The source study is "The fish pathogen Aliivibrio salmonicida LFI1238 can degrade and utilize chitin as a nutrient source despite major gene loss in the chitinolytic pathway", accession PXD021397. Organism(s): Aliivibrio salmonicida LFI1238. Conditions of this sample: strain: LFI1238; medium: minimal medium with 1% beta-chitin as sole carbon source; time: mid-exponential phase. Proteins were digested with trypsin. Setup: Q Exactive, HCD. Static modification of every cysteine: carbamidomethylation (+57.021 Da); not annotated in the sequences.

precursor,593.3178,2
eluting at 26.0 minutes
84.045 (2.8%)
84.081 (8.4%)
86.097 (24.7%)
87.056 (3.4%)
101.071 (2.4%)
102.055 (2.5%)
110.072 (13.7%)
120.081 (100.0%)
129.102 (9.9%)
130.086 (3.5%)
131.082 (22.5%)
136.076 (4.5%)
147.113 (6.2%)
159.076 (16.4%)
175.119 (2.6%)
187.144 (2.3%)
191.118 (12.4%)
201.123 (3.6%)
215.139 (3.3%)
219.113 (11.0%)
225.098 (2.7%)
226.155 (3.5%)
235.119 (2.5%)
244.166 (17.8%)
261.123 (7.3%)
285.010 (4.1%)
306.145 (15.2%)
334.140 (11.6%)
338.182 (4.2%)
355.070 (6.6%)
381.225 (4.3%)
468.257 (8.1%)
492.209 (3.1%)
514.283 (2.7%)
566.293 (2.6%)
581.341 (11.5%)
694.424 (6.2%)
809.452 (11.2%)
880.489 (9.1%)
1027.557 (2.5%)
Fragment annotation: 147.113 y1, 244.166 y2, 381.225 y3, 468.257 y4, 581.341 y5, 694.424 y6, 809.452 y7, 880.489 y8, 1027.557 y9, 514.283 y9++, 159.076 b2, 306.145 b3, 492.209 b5, 129.102 y1-H2O, 130.086 y1-NH3, 226.155 y2-H2O, 131.082 a2, 191.118 internal AF-CO, 201.123 internal LS, 219.113 internal AF, 225.098 internal SH, 235.119 internal HP, 334.140 internal FAD, 338.182 internal LSH, 84.081 imm. K-NH3, 86.097 imm. L/I, 110.072 imm. H, 120.081 imm. F
Best match: SAFADILSHPK (near certain)
Modifications: none
Molecular formula: C54H84N14O16
Monoisotopic mass: 1184.6190 Da
Error: +1.7 ppm
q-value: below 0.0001
From protein: Exported protein (VSAL_I2033, B6EHQ7)
Residues: 138-148
Taxon: Aliivibrio salmonicida
Neutral mass: 1184.621 Da